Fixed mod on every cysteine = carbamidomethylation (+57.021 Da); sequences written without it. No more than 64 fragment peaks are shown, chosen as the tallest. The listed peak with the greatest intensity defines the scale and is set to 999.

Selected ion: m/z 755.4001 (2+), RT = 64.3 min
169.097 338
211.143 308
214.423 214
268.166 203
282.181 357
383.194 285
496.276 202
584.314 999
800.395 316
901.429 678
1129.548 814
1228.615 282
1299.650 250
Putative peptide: LPAVDLTSEPAPGSR (very high)
Monoisotopic mass: 1508.7835 Da | Mass error: +1.4 ppm | Intensity explained: 96% | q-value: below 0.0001 | Observed mass: 1508.786 Da
What each peak is:
- 169.10: internal PA
- 211.14: b2+
- 268.17: internal PAV
- 282.18: b3+
- 383.19: internal PAVD
- 496.28: b5+
- 584.31: y6+
- 800.40: y8+
- 901.43: y9+
- 1129.55: y11+
- 1228.62: y12+
- 1299.65: y13+

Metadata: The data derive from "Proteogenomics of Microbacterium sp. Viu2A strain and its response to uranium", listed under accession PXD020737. The sample is from Microbacterium sp. The sample: strain: Viu2A. Proteins were subjected to digestion with trypsin. Mass spectrometer used: Q Exactive HF.